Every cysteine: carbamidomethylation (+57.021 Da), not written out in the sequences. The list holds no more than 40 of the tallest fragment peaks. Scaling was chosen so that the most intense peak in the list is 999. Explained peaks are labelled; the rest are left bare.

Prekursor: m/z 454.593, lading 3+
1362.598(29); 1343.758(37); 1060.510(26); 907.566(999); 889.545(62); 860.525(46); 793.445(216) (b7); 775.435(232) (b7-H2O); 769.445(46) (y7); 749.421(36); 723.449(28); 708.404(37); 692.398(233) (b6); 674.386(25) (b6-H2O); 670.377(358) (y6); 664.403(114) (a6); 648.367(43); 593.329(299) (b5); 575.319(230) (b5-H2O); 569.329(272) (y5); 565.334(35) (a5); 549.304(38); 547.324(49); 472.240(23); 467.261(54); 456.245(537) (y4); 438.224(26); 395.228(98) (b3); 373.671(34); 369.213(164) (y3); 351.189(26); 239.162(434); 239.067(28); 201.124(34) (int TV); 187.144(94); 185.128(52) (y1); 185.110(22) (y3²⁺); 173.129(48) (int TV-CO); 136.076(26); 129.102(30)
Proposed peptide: R[Label:13C(6)15N(4)]VEPTVTISPSR[Label:13C(6)15N(4)] (99%)
Molecular formula: C45[13C]12H100N10[15N]8O19
Intensity explained: 58%
Species: Homo sapiens
Neutral mass: 1360.757 Da

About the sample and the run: The sample under study is from Homo sapiens. Recorded for this sample: strain: Jurkat T cells with heavy-labelled Raji B cells; material: PD-1-OST affinity-purified complexes from cell lysate; extract: Strep-Tactin affinity purification. Digested with trypsin. The instrument was Orbitrap Fusion Lumos. Note that fragments of known charge are reported as if singly charged.